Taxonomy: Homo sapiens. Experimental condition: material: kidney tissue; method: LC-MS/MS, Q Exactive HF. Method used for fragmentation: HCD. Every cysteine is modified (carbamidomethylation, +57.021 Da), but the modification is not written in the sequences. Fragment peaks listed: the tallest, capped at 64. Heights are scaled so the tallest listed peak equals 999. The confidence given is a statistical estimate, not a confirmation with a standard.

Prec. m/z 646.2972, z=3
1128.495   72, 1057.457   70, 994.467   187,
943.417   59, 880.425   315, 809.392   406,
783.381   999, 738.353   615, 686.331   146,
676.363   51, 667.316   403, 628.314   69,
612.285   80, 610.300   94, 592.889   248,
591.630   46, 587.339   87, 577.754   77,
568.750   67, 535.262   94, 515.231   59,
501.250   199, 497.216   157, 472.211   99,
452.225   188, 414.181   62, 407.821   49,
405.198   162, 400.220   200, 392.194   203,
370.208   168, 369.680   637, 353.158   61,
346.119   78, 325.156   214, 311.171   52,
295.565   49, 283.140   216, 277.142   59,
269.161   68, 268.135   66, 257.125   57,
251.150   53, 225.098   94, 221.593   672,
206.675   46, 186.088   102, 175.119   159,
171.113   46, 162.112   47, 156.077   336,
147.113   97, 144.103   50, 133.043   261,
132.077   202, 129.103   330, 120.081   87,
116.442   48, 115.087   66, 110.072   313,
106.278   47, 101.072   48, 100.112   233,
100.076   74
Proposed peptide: HSQVTNAAANCPGQMTLH (confidence 99%)
Modified residues: only the fixed ones
Theoretical neutral mass: 1935.8680 Da
Backbone bonds with an ion: 15 of 17
Protein: Renalase (RNLS, Q5VYX0)
Measured neutral mass: 1935.870 Da
Identified fragments: Q immonium (101.07); H immonium (110.07); C(cam) immonium (133.04); y1 (156.08); NA internal (186.09); b2 (225.10); y2-H2O (251.15); NAA internal (257.13); b5-H2O++ (268.14); y2 (269.16); b5++ (277.14); PGQ internal (283.14); ANC internal (346.12); b3 (353.16); b7++ (369.68); y3 (370.21); y7++ (392.19); b8++ (405.20); PGQM internal (414.18); b4 (452.23); y8++ (472.21); y4 (501.25); PGQMT internal (515.23); b5-H2O (535.26); b11-H2O++ (568.75); b11++ (577.75); y5-NH3 (612.29); PGQMTL internal (628.31); b6 (667.32); y6 (686.33); b7 (738.35); y7 (783.38); b8 (809.39); b9 (880.43); y8 (943.42); b10 (994.47); y9 (1057.46); y10 (1128.50)